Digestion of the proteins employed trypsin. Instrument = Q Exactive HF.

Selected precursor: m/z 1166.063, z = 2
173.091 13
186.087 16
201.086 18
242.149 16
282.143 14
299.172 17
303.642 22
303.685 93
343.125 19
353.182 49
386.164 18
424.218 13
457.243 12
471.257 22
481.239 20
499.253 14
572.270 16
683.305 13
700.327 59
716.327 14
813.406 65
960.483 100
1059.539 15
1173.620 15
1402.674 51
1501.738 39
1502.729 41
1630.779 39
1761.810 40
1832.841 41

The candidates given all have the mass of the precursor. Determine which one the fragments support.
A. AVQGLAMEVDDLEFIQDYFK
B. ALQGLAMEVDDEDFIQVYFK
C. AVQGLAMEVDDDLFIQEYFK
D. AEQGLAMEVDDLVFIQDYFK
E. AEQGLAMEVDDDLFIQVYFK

AEQGLAMEVDDLVFIQDYFK, listed as D. Per candidate, the matched b and y ions number 6 for A, 2 for B, 2 for C, 13 for D and 8 for E.

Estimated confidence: 99%
Assigned peaks:
457.243,y3
572.270,y4
700.327,y5
813.406,y6
960.483,y7
1059.539,y8
1402.674,y11
1501.738,y12
1630.779,y13
1761.810,y14
1832.841,y15
201.086,b2
386.164,b4
499.253,b5
481.239,b5-H2O
683.305,b7-H2O
173.091,a2
186.087,internal-QG
242.149,internal-IQ
299.172,internal-QGL